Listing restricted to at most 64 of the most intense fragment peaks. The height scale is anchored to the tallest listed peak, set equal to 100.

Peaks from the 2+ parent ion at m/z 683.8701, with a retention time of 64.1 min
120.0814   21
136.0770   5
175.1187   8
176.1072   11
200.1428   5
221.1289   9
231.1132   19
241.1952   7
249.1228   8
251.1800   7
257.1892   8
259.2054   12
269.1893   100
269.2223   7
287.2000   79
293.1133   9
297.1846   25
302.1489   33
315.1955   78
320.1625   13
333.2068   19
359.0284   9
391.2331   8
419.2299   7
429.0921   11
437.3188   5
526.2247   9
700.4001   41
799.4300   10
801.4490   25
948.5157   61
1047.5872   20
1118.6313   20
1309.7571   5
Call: FTAVFTPSIVER
Chance of being right: 0.99
Runners-up: -
Calculated mass: 1365.7293 Da
Matched intensity: 41%
From protein: Phytase A (phyA, Q9C1T1)
Neutral mass: 1365.726 Da
Residues the ladder does not order: F1-T2, P7-E11
Ion assignments:
120.0814   21 imm(F)
136.0770   5 ?
175.1187   8 y1
176.1072   11 ?
200.1428   5 ?
221.1289   9 a2
231.1132   19 b2-18
241.1952   7 ?
249.1228   8 b2
251.1800   7 ?
257.1892   8 ?
259.2054   12 ?
269.1893   100 ?
269.2223   7 ?
287.2000   79 ?
293.1133   9 ?
297.1846   25 ?
302.1489   33 b3-18
315.1955   78 ?
320.1625   13 b3
333.2068   19 ?
359.0284   9 ?
391.2331   8 a4
419.2299   7 b4
429.0921   11 ?
437.3188   5 ?
526.2247   9 ?
700.4001   41 y6
799.4300   10 ?
801.4490   25 y7
948.5157   61 y8
1047.5872   20 y9
1118.6313   20 y10
1309.7571   5 ?

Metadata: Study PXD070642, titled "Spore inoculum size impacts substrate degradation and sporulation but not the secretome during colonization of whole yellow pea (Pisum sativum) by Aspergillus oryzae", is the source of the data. Organisms in this study: Lathyrus oleraceus and Aspergillus oryzae RIB40. Sample conditions: material: aqueous extract of colonized pea; time: 7 days; medium: whole yellow pea (solid-state fermentation). Protein cleavage by trypsin. The peptides were measured on Orbitrap Exploris 480.